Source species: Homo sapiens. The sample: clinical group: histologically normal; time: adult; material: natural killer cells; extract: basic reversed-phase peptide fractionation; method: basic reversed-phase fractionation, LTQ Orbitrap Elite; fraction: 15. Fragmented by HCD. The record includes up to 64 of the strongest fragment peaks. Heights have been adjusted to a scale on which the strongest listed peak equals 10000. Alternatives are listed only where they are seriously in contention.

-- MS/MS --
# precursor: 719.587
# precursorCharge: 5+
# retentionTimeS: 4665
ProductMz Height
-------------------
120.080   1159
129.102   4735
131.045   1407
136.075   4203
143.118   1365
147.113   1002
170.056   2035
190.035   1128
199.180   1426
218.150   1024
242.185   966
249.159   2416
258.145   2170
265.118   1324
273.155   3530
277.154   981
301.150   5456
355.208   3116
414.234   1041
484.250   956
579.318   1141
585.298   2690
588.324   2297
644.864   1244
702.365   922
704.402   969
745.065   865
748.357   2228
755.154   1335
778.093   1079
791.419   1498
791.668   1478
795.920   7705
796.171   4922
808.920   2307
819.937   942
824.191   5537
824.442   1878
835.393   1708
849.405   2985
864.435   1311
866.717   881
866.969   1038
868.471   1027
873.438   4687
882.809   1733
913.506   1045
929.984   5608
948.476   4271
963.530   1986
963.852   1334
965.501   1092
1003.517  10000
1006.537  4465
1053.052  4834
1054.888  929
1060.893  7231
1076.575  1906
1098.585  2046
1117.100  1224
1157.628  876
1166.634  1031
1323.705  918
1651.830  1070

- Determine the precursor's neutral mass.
  Computed: 3592.899 Da. Method: (m/z − 1.00728) × 5.

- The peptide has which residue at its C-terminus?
  That is lysine (K).

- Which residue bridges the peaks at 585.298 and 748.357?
  A gap of 163.059 fits tyrosine (Y), residue mass 163.063.

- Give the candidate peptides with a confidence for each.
  1. [Carbamyl]-SGLIYEETRGVLKVFLENVIRDAVTYTEHAK: 99%

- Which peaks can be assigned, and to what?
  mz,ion
120.080,Imm-F
129.102,y1-H2O
131.045,b1
136.075,Imm-Y
147.113,y1
170.056,b2-H2O
218.150,y2
242.185,internal LK
249.159,internal IY-CO
265.118,internal TY
273.155,a3
277.154,internal IY
301.150,b3
355.208,y3
414.234,b4
484.250,y4
579.318,b15^3
585.298,y5
702.365,y12^2
745.065,y19^3
748.357,y6
808.920,y14^2
849.405,y7
864.435,y15-H2O^2
868.471,b15^2
873.438,y15^2
882.809,b23^3
929.984,y16^2
948.476,y8
963.530,y25^3
1003.517,y17^2
1006.537,y26^3
1053.052,y18^2
1060.893,y27^3
1098.585,y28^3
1117.100,y19^2
1323.705,b23^2